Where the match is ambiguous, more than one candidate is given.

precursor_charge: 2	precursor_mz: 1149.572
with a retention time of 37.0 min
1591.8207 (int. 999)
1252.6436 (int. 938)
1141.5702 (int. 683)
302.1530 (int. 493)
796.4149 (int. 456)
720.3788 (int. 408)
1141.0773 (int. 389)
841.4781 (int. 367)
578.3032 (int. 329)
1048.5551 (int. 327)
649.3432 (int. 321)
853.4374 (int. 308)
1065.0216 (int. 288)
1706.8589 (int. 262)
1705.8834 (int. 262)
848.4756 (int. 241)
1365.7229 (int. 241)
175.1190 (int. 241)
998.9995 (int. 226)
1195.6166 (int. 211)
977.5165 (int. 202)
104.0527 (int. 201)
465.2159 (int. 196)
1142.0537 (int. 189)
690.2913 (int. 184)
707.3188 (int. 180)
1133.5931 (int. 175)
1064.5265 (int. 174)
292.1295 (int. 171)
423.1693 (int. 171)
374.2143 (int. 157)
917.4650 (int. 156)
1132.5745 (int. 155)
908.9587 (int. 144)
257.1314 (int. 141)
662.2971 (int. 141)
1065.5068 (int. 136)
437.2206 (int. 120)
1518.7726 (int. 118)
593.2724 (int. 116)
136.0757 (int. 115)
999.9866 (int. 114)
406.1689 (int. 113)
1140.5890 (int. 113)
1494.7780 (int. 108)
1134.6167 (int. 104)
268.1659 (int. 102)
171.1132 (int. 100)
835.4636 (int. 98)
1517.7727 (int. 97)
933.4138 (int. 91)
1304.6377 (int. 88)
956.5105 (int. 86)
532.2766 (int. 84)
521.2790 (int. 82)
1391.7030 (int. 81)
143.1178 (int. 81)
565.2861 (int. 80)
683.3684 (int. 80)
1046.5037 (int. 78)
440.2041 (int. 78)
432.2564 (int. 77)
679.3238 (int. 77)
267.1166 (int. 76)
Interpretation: GIMYQNPELGFAEKAAGFAQR - almost certain
PTMs: none | Molecular formula: C103H156N28O30S | Calculated mass: 2297.1263 Da | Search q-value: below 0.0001 | From protein: Orotidine-5'-phosphate decarboxylase (Amuc_1223, B2URG3) | Protein's organism: Akkermansia muciniphila | Order taken from the database: G1-I2, A19-Q20
Interpreted peaks: 175.1190 -> y1, 374.2143 -> y3, 521.2790 -> y4, 578.3032 -> y5, 649.3432 -> y6, 720.3788 -> y7, 848.4756 -> y8, 977.5165 -> y9, 1048.5551 -> y10, 1195.6166 -> y11, 1252.6436 -> y12, 1365.7229 -> y13, 683.3684 -> y13^2+, 1494.7780 -> y14, 1591.8207 -> y15, 796.4149 -> y15^2+, 1705.8834 -> y16, 853.4374 -> y16^2+, 917.4650 -> y17^2+, 998.9995 -> y18^2+, 1064.5265 -> y19^2+, 171.1132 -> b2, 302.1530 -> b3, 465.2159 -> b4, 593.2724 -> b5, 707.3188 -> b6, 933.4138 -> b8, 1046.5037 -> b9, 908.9587 -> y17-NH3^2+, 690.2913 -> b6-NH3, 143.1178 -> a2, 437.2206 -> a4, 679.3238 -> a6, 292.1295 -> internal YQ, 406.1689 -> internal YQN, 423.1693 -> internal MYQ, 104.0527 -> imm(M), 136.0757 -> imm(Y), 1065.0216 -> y19^2+ isotope

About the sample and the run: organism=Akkermansia muciniphila ATCC BAA-835. Conditions of this sample: strain: MucT (ATCC BAA-835); material: cells; medium: basal medium; treatment: vehicle control; time: 12 h. The enzyme used for digestion was trypsin. Instrument: Orbitrap Exploris 480 (fragmentation by HCD).